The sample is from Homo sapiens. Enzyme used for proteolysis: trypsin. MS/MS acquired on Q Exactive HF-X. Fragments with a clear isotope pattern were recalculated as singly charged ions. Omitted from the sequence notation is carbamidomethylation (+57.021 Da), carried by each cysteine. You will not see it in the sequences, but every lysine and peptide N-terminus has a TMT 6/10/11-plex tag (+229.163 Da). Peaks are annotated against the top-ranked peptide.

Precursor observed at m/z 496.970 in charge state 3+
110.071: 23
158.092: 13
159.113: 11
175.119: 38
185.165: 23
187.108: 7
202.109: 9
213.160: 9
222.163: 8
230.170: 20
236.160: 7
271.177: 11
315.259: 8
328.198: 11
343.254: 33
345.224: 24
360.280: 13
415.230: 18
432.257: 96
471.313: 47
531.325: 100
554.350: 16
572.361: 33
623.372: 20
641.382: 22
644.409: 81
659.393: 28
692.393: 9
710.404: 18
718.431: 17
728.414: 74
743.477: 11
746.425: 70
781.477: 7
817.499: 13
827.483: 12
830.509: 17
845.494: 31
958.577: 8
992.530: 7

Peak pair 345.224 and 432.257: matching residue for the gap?
Observed difference: 87.033. Matching residue: serine (S). Residue mass: 87.032.

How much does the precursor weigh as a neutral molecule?
The expression (m/z − 1.00728) × 3 evaluates to 1487.888 Da.

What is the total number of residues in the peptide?
12 residues in total.

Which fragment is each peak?
175.119 y(1), 345.224 y(3), 432.257 y(4), 531.325 y(5), 644.409 y(6), 743.477 y(7), 830.509 y(8), 343.254 b(1), 471.313 b(2), 572.361 b(3), 659.393 b(4), 746.425 b(5), 845.494 b(6), 958.577 b(7), 158.092 y(1)-NH3, 271.177 y(2)-NH3, 328.198 y(3)-NH3, 415.230 y(4)-NH3, 554.350 b(3)-H2O, 641.382 b(4)-H2O, 728.414 b(5)-H2O, 827.483 b(6)-H2O, 315.259 a(1), 718.431 a(5), 817.499 a(6), 159.113 internal-SV-CO, 185.165 internal-VL-CO, 187.108 internal-SV, 213.160 internal-VL, 230.170 intact tag

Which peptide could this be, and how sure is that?
- LQTSSVLVSGLR [confident, 99%]